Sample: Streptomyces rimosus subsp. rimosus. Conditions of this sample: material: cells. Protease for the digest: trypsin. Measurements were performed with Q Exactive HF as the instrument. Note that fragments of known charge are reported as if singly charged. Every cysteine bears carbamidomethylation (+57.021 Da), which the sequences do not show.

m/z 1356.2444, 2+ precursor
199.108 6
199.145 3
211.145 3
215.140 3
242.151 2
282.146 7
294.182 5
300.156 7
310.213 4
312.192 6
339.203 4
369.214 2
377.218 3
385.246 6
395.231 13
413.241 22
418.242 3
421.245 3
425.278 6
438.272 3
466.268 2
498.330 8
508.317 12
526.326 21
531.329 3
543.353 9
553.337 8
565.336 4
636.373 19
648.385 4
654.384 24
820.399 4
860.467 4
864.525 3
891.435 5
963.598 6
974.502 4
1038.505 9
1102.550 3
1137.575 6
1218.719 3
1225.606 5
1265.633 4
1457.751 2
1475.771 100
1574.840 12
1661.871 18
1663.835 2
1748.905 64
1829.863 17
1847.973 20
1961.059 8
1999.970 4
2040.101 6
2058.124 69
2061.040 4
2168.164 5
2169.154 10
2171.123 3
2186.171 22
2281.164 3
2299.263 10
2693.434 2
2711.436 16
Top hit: TPTLLQPLVSSVPLQVFACELATAR
Probability correct: 99%
Mods: only the fixed ones
Molecular formula: C122H203N31O36S
Calculated mass: 2710.4728 Da
Precursor mass error: +0.5 ppm
Intensity explained: 86%
Backbone bonds with an ion: 18 of 24
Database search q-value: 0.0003
Taxon: Streptomyces rimosus
Observed mass: 2710.474 Da
Ions assigned: y4 at 418.242, y5 at 531.329, y7 at 820.399, y8 at 891.435, y9 at 1038.505, y10 at 1137.575, y11 at 1265.633, y13 at 1475.771, y14 at 1574.840, y15 at 1661.871, y16 at 1748.905, y17 at 1847.973, y18 at 1961.059, y19 at 2058.124, y20 at 2186.171, y21 at 2299.263, b2 at 199.108, b3 at 300.156, b4 at 413.241, b5 at 526.326, b6 at 654.384, b8 at 864.525, b9 at 963.598, y13-H2O at 1457.751, y19-H2O at 2040.101, y20-H2O at 2168.164, y20-NH3 at 2169.154, b3-H2O at 282.146, b4-H2O at 395.231, b5-H2O at 508.317, b6-H2O at 636.373, b12-H2O at 1218.719, a4 at 385.246, a5 at 498.330, internal PL at 211.145, internal TL at 215.140, internal LQ at 242.151, internal PTL-H2O at 294.182, internal PLV at 310.213, internal PTL at 312.192, internal LQP at 339.203, internal PTLL at 425.278, internal QPLV at 438.272, internal PTLLQ at 553.337